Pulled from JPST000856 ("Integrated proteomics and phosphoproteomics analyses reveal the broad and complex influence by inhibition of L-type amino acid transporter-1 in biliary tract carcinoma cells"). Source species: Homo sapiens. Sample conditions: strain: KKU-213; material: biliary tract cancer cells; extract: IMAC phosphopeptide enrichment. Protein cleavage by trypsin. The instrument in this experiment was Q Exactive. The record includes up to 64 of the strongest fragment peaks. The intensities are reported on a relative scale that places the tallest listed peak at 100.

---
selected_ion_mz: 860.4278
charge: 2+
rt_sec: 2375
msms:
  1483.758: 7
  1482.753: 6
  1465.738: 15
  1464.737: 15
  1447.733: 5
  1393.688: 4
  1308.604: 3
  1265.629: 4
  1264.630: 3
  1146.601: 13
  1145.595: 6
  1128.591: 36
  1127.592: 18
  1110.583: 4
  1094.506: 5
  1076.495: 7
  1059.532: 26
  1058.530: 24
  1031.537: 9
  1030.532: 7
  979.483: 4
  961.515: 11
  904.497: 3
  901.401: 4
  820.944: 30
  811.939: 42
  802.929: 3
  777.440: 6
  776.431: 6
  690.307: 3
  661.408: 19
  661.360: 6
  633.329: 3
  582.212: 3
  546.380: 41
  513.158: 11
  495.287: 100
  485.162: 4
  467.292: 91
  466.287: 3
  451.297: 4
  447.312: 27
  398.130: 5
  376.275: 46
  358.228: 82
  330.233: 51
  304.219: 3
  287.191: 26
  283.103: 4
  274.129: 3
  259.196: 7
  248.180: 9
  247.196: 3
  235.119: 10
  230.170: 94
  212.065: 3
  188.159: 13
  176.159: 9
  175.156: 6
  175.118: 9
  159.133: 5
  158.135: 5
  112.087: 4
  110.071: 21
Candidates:
* (tmt)-GAHPS(ph)GGADDVAK(tmt) (prob. 99%)
Mods: a TMT 6/10/11-plex tag on the N-terminus, phosphorylation on S5 and a TMT 6/10/11-plex tag on K13
Molecular formula: C64[13C]8H117N18[15N]2O26P
Theoretical neutral mass: 1718.8395 Da
Error: +0.9 ppm
Share of listed intensity explained: 63%
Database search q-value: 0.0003
Taxon: Homo sapiens
Measured neutral mass: 1718.841 Da
Fragment matches: 376.275 (y1 +K(tmt)); 447.312 (y2 +A); 546.380 (y3 +V); 661.408 (y4 +D); 776.431 (y5 +D); 904.497 (y7 +GA); 961.515 (y8 +G); 287.191 (b1 +(tmt)-G); 358.228 (b2 +A); 495.287 (b3 +H); 1030.532 (y9-H3PO4); 1127.592 (y10-H3PO4); 661.360 (b5-H3PO4); 1076.495 (b10-H3PO4); 259.196 (a1); 330.233 (a2); 467.292 (a3); 235.119 (int(HP)); 110.071 (imm(H)); 230.170 (tag ion)